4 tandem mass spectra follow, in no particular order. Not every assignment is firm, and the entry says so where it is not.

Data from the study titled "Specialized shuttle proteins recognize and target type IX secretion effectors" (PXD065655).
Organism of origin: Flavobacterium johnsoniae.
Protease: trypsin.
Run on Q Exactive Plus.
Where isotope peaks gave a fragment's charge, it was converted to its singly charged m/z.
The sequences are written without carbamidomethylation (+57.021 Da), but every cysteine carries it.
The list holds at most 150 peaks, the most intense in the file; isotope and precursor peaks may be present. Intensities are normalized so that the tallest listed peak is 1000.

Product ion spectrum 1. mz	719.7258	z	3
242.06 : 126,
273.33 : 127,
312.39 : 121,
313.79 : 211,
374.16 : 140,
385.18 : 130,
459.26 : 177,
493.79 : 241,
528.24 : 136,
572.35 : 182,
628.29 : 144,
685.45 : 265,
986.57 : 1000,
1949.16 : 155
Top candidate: TAASGGTIVSPTQPGFLLGNLR [tentative]
Fragment annotation: 459.26 y4, 572.35 y5, 685.45 y6, 986.57 y9, 493.79 y9 2+, 528.24 b7-H2O

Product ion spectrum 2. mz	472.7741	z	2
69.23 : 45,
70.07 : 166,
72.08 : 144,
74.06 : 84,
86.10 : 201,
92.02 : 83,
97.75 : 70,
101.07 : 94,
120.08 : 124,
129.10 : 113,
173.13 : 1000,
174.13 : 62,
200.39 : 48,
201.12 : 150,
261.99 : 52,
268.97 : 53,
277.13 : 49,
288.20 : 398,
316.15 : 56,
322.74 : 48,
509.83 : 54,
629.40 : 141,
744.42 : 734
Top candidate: TVDLIDIR [fairly confident]
Modified residues: none; Elemental formula: C41H73N11O14; Protein: DUF6298 domain-containing protein (Fjoh_4090, A5FCG5); Organism: Flavobacterium johnsoniae
Fragment annotation: 288.20 y2, 629.40 y5, 744.42 y6, 201.12 b2, 316.15 b3, 74.06 a1, 173.13 a2, 72.08 immonium V, 86.10 immonium L/I, 174.13 a2 13C

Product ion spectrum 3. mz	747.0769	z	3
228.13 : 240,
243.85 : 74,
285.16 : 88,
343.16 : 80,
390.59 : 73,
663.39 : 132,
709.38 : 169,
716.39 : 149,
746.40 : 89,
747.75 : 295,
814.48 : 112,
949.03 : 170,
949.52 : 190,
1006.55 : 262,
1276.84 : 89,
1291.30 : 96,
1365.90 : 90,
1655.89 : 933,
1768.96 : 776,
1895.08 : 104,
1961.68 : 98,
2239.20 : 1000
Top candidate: INDKLSQDRANAVLNALVER [fairly confident]
Modified residues: none; Elemental formula: C94H163N31O32
Fragment annotation: 814.48 y7, 663.39 y12 2+, 1655.89 y15, 1768.96 y16, 949.03 y17 2+, 1006.55 y18 2+, 709.38 y19 3+, 228.13 b2, 343.16 b3, 2239.20 parent, 285.16 int NAV, 949.52 y17 2+ 13C

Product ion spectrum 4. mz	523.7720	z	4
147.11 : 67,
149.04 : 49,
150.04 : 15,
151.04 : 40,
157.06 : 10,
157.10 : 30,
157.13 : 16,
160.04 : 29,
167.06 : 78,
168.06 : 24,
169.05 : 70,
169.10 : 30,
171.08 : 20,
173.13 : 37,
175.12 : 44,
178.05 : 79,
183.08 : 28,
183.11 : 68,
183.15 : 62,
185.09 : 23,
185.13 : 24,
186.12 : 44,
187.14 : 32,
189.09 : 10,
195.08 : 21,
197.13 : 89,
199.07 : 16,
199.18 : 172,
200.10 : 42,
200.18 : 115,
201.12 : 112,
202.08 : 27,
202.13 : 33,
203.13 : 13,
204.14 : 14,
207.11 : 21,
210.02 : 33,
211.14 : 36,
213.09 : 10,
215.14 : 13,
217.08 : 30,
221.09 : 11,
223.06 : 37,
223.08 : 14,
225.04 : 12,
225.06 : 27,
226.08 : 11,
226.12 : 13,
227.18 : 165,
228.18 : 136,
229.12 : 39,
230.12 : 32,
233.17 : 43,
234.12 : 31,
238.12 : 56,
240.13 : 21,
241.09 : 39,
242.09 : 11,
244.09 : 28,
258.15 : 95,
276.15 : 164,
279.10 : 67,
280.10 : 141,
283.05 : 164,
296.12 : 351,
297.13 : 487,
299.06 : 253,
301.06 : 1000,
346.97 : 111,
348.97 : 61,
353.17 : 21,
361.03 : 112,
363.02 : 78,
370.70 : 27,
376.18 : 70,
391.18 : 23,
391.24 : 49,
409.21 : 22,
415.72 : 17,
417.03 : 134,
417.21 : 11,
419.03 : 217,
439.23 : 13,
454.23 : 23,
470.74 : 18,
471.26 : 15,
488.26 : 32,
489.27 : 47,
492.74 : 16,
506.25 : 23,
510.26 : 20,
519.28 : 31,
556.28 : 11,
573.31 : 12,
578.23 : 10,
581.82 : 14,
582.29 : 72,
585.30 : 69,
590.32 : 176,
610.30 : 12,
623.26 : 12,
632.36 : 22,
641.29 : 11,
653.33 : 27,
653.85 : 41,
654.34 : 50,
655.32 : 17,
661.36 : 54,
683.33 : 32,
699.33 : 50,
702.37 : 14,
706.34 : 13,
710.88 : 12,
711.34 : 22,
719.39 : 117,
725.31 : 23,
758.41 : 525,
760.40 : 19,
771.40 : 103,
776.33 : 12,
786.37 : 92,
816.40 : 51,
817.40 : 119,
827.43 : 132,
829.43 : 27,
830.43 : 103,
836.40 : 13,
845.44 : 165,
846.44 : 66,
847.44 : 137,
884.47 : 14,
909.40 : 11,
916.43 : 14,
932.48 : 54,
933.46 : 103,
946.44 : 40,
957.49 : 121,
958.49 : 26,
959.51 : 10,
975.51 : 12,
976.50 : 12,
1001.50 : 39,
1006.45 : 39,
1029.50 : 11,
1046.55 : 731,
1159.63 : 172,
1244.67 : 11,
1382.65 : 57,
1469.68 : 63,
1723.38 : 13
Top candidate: GKGVNESNFLAQQSLKDEK [confident]
Modified residues: none; Elemental formula: C89H146N26O32; Protein: Thiol-disulfide isomerase or thioredoxin (SAMN05444388_101701, A0A1M5H5D7); Organism: Flavobacterium johnsoniae
Fragment annotation: 147.11 y1, 276.15 y2, 391.18 y3, 519.28 y4, 632.36 y5, 719.39 y6, 847.44 y7, 975.51 y8, 488.26 y8 2+, 1046.55 y9, 1159.63 y10, 653.85 y11 2+, 710.88 y12 2+, 186.12 b2, 585.30 b6, 786.37 b8, 933.46 b9, 258.15 y2-H2O, 702.37 y6-NH3, 829.43 y7-H2O, 830.43 y7-NH3, 415.72 y7-NH3 2+, 957.49 y8-H2O, 169.10 b2-NH3, 226.12 b3-NH3, 439.23 b5-NH3, 916.43 b9-NH3, 1029.50 b10-NH3